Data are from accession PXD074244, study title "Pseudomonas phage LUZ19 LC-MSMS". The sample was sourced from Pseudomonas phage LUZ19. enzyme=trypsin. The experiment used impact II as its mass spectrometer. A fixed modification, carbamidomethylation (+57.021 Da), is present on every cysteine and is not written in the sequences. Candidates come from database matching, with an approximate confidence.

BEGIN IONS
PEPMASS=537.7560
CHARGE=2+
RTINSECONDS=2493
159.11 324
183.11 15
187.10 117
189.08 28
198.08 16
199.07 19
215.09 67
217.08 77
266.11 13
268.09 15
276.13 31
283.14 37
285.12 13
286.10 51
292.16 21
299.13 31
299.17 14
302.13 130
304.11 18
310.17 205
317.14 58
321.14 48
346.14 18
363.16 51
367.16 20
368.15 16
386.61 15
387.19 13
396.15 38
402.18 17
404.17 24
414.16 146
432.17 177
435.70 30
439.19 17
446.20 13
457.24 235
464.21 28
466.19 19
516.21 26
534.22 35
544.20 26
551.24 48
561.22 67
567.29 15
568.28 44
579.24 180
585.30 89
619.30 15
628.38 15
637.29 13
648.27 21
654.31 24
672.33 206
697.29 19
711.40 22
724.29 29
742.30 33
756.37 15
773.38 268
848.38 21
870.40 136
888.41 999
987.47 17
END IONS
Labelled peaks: 310.17 is y2 | 457.24 is y3 | 585.30 is y4 | 672.33 is y5 | 773.38 is y6 | 888.41 is y7 | 987.47 is y8 | 302.13 is b3 | 567.29 is y4-18 | 568.28 is y4-17 | 870.40 is y7-18 | 435.70 is y7-18^2+ | 276.13 is internal-QF | 317.14 is internal-TSQ | 363.16 is internal-SQF | 432.17 is internal-DTSQ | 439.19 is internal-QFY | 464.21 is internal-TSQF
Ranked matches:
- SVDTSQFYK [confident, 99%]
Modified residues: none
Elemental formula: C48H71N11O17
Intensity explained: 59%
Backbone bonds with an ion: 7 of 8
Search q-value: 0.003
From protein: Head-tail connector protein (gp30, A9J7B4)
Neutral mass: 1073.497 Da
Termini: one end was not made by the enzyme
Stretches of unproven order: Y8-K9